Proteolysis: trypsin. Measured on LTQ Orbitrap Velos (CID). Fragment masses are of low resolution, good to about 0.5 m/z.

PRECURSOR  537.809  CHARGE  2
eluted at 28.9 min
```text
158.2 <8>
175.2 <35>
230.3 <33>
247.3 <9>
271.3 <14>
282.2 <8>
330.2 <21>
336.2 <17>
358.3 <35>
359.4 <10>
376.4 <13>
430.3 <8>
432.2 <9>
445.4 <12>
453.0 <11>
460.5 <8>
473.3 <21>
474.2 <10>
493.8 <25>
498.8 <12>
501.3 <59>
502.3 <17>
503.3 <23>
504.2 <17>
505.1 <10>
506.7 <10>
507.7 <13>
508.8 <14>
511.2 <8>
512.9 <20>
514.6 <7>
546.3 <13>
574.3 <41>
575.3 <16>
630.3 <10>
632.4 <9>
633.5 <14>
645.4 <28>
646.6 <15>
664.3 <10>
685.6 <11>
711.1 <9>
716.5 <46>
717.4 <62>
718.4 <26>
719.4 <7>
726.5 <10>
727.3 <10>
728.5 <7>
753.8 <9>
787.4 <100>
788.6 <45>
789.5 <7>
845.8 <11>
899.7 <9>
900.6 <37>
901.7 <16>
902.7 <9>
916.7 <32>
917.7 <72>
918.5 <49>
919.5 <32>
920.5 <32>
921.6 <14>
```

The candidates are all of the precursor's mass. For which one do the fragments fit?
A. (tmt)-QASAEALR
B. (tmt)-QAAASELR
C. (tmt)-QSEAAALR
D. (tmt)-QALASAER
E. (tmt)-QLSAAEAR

Select C ((tmt)-QSEAAALR).

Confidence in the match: 0.99
Peak annotations: y1-17 158.2, y1 175.2, a1 330.2, b1 358.3, y4 430.3, b2 445.4, y5 501.3, y5 iso1 502.3, a3 546.3, b3 574.3, b3 iso1 575.3, y6 630.3, b4 645.4, b4 iso1 646.6, b5 716.5, y7 717.4, y7 iso1 718.4, b6 787.4, b6 iso1 788.6, b7 900.6, b7 iso1 901.7